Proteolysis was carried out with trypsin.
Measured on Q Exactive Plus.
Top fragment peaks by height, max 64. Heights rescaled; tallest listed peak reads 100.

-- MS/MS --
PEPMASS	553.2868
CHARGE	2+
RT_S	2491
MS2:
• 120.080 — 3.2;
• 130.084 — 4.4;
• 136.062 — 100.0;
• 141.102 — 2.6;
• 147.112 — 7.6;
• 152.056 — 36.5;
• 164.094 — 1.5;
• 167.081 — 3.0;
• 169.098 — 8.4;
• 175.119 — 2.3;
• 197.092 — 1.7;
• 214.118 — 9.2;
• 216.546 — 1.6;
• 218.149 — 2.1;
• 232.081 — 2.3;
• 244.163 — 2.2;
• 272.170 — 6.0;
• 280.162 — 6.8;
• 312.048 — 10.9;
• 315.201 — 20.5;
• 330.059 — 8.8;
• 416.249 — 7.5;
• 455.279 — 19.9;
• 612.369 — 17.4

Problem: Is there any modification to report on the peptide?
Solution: Yes, the peptide carries phosphorylation on S4.

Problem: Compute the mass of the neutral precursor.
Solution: Take the m/z, subtract 1.00728, multiply what remains by 2, and you get 1104.559 Da.

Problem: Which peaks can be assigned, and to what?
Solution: 147.112 = y1, 218.149 = y2, 315.201 = y3, 416.249 = y4, 612.369 = y6, 214.118 = b2, 130.084 = y1-NH3, 197.092 = b2-NH3

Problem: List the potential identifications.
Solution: VNLS[Phospho]PVTPAK [99%]

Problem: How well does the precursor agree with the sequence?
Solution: The computed m/z is 553.2863; the error is therefore +0.9 ppm.